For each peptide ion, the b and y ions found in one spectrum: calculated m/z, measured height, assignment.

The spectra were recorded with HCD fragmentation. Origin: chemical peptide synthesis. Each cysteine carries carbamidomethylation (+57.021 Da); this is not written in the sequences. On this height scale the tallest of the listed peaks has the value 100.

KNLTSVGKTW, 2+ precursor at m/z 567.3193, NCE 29
1005.5364/33 [y9]
929.5414/13 [b9]
891.4935/27 [y8]
828.4938/60 [b8]
778.4094/33 [y7]
700.3988/13 [b7]
677.3617/27 [y6]
643.3774/33 [b6]
590.3297/13 [y5]
544.3090/13 [b5]
491.2613/33 [y4]
465.2744/60 [b9++]
457.2769/13 [b4]
356.2292/20 [b3]
306.1448/100 [y2]
243.1452/13 [b2]
205.0972/53 [y1]

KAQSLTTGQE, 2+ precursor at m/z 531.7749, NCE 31
915.4894/45 [b9]
787.4308/43 [b8]
730.4094/62 [b7]
629.3617/49 [b6]
535.2358/17 [y5]
528.3140/52 [b5]
434.1881/13 [y4]
415.2299/8 [b4]
394.2191/5 [b8++]
333.1405/14 [y3]
328.1979/30 [b3]
276.1190/22 [y2]
200.1394/6 [b2]
148.0604/100 [y1]

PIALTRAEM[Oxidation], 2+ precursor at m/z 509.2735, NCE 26
920.4870/16 [y8]
852.4938/5 [b8]
807.4029/100 [y7]
736.3658/18 [y6]
623.2817/14 [y5]
522.2341/3 [y4]
460.7471/3 [y8++]
426.7505/1 [b8++]
395.2653/4 [b4]
282.1812/14 [b3]
211.1441/30 [b2]
166.0532/5 [y1]

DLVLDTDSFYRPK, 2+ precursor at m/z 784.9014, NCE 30
1340.6844/7 [y11]
1325.6372/5 [b11]
1241.6161/41 [y10]
1128.5320/51 [y9]
1013.5051/26 [y8]
912.4574/13 [y7]
797.4304/25 [y6]
772.3723/1 [b7]
727.3879/4 [y12++]
710.3984/6 [y5]
670.8459/15 [y11++]
621.3117/18 [y10++]
564.7697/7 [y9++]
563.3300/6 [y4]
556.2977/2 [b5]
507.2562/5 [y8++]
441.2708/4 [b4]
400.2667/9 [y3]
328.1867/64 [b3]
244.1656/31 [y2]
229.1183/100 [b2]
147.1128/8 [y1]

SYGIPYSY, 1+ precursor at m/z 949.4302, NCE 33
642.3134/2 [y5]
529.2293/100 [y4]
518.2609/2 [b5]
432.1765/18 [y3]
421.2082/4 [b4]
308.1241/82 [b3]
269.1132/24 [y2]
251.1026/53 [b2]
182.0812/6 [y1]

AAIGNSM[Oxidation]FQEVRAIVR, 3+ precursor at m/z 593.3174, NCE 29
853.9540/1 [y15++]
818.4354/20 [y14++]
761.8934/100 [y13++]
752.8824/3 [b14++]
733.3826/18 [y12++]
676.3612/17 [y11++]
632.8452/7 [y10++]
559.3275/7 [y9++]
485.7932/3 [y8++]
421.7640/2 [y7++]
357.2427/3 [y6++]
313.1870/3 [b4]
256.1656/4 [b3]
175.1190/4 [y1]
143.0815/7 [b2]

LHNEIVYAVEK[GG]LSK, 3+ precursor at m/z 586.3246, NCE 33
1168.5997/3 [b10]
1150.6466/4 [y9]
1051.5782/45 [y8]
940.4887/34 [b8]
888.5149/68 [y7]
869.4516/29 [b7]
817.4778/78 [y6]
718.4094/80 [y5]
706.3882/100 [b6]
607.3198/75 [b5]
589.3668/39 [y4]
526.2928/7 [y8++]
494.2358/55 [b4]
470.7480/4 [b8++]
444.7611/3 [y7++]
435.2294/4 [b7++]
409.2425/9 [y6++]
365.1932/6 [b3]
353.6978/4 [b6++]
347.2289/16 [y3]
251.1503/24 [b2]
234.1448/18 [y2]
147.1128/12 [y1]

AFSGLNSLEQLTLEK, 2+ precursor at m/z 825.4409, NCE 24
1431.7689/34 [y13]
1344.7369/28 [y12]
1287.7155/14 [y11]
1174.6313/100 [y10]
1160.5946/8 [b11]
1060.5885/62 [y9]
1047.5105/5 [b10]
973.5565/31 [y8]
860.4724/52 [y7]
731.4298/18 [y6]
716.3881/42 [y13++]
677.3253/6 [b7]
603.3712/9 [y5]
590.2933/12 [b6]
490.2871/35 [y4]
476.2504/25 [b5]
389.2395/20 [y3]
363.1663/12 [b4]
306.1448/17 [b3]
276.1554/20 [y2]
219.1128/25 [b2]
147.1128/14 [y1]

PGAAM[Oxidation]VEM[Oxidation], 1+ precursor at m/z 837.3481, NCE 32
672.3021/47 [b7]
612.2368/3 [y5]
543.2595/64 [b6]
541.1996/14 [y4]
444.1911/100 [b5]
394.1642/10 [y3]
297.1557/62 [b4]
295.0958/19 [y2]
226.1186/34 [b3]
166.0532/15 [y1]
155.0815/10 [b2]

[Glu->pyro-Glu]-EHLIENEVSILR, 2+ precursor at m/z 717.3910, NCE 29
1185.6837/19 [y10]
1072.5997/46 [y9]
959.5156/76 [y8]
946.4629/5 [b8]
847.3945/9 [b7]
830.4730/34 [y7]
718.3519/5 [b6]
716.4301/10 [y6]
661.8750/1 [y11++]
604.3090/17 [b5]
587.3875/13 [y5]
488.3191/15 [y4]
475.2664/29 [b4]
401.2871/4 [y3]
362.1823/100 [b3]
288.2030/7 [y2]
249.0982/87 [b2]
175.1190/7 [y1]

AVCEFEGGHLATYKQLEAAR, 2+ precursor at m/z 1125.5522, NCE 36
1790.9185/7 [y16]
1643.8500/13 [y15]
1514.8074/32 [y14]
1457.7859/16 [y13]
1400.7645/23 [y12]
1263.7056/57 [y11]
1171.5200/5 [b11]
1150.6215/100 [y10]
1100.4829/14 [b10]
1079.5844/53 [y9]
1040.4995/11 [y18++]
987.3989/21 [b9]
978.5367/35 [y8]
895.9628/7 [y16++]
850.3400/6 [b8]
815.4734/28 [y7]
757.9073/11 [y14++]
700.8859/12 [y12++]
687.3784/26 [y6]
607.2545/6 [b5]
559.3198/23 [y5]
460.1860/15 [b4]
446.2358/21 [y4]
331.1435/34 [b3]
317.1932/37 [y3]
246.1561/7 [y2]
175.1190/33 [y1]
171.1128/15 [b2]

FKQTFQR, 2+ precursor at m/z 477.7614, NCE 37
807.4471/8 [y6]
679.3522/100 [y5]
551.2936/49 [y4]
450.2459/11 [y3]
404.2292/13 [b3]
303.1775/6 [y2]
276.1707/10 [b2]
175.1190/30 [y1]